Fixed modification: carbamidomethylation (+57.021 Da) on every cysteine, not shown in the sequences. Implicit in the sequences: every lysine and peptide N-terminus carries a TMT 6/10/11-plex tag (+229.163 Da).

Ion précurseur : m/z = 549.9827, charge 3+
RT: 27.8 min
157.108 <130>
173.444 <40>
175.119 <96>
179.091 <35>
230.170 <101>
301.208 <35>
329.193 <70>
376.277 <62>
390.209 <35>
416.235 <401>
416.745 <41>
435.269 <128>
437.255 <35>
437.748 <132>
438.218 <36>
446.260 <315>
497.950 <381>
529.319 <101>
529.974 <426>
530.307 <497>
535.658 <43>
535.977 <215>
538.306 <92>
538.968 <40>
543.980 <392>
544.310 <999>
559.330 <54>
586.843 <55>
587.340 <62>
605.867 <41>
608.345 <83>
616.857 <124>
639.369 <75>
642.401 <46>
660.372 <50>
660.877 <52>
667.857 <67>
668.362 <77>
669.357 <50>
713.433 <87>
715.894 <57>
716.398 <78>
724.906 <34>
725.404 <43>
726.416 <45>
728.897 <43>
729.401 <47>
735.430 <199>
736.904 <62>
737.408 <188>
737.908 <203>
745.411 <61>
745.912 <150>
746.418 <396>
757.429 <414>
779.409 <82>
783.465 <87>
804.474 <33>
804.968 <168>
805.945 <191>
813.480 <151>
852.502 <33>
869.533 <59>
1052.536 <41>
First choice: ADILDSALLRPGR plus a sodium ion in place of a proton (+21.982 Da), site not determined (90%)
Assigned peaks:
* 175.119 = y1 +R
* 329.193 = y3 +PG
* 869.533 = y8
* 435.269 = y8^2
* 616.857 = y11^2 +ILD(na)
* 301.208 = b1 +A
* 416.235 = b2 +D
* 529.319 = b3 +I
* 642.401 = b4 +L
* 779.409 = b5 +D(na)
* 660.372 = b10^2
* 737.408 = b12^2 +PG
* 157.108 = y1-18
* 852.502 = y8-17
* 608.345 = y11-17^2
* 728.897 = b12-17^2
* 543.980 = precursor-18^3
* 544.310 = precursor-17^3
* 230.170 = intact tag
* 660.877 = b10^2 M+1
* 729.401 = b12-17^2 M+1
* 737.908 = b12^2 M+1

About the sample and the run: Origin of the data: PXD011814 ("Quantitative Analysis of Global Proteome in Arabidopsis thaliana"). The biological source of the sample is Arabidopsis thaliana. Recorded for this sample: material: seedling. Cleaved with trypsin. Instrument = Q Exactive; fragmentation = HCD.